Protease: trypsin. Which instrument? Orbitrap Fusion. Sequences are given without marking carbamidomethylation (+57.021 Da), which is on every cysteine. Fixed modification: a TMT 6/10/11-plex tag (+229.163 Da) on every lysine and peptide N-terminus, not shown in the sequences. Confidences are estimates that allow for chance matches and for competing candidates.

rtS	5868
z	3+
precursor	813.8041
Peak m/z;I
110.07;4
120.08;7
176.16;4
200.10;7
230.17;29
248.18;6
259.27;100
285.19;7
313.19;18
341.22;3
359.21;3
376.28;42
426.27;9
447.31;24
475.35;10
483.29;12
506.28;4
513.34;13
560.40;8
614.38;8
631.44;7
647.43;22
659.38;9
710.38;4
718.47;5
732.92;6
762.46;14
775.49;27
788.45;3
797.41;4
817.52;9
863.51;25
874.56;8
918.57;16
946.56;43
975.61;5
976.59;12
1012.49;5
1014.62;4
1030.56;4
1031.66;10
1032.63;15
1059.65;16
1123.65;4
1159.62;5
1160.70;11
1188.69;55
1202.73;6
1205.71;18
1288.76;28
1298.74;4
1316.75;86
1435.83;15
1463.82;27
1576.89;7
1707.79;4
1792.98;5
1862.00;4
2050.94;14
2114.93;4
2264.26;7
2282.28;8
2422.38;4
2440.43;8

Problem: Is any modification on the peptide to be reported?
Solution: No reportable modification.

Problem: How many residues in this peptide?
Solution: Its length is 15 residues.

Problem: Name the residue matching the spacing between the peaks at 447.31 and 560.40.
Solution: Measured gap 113.09 versus residue mass 113.08: a match to leucine or isoleucine (L/I).

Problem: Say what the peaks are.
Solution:
- y1 +K, 376.28
- y2 +A, 447.31
- y3 +L, 560.40
- y4 +S, 647.43
- y5 +D, 762.46
- y6 +T, 863.51
- y7 +L, 976.59
- y8 +F, 1123.65
- b3 +TKE, 817.52
- b4 +E, 946.56
- b5 +I, 1059.65
- b6 +E, 1188.69
- b7 +Q, 1316.75
- b8 +F, 1463.82
- b11 +LTD, 1792.98
- b7-18, 1298.74
- b12-18, 1862.00
- a4, 918.57
- a5, 1031.66
- a6, 1160.70
- a7, 1288.76
- a8, 1435.83
- imm F, 120.08
- whole tag, 230.17

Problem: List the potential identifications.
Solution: TKEEIEQFLTDSLAK
Estimated confidence: almost certain

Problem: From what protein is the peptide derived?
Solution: Thioredoxin-like protein YtpP (ytpP, O34357), residues 92 to 106.

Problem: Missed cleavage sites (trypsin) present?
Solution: The sequence shows 1: after K2.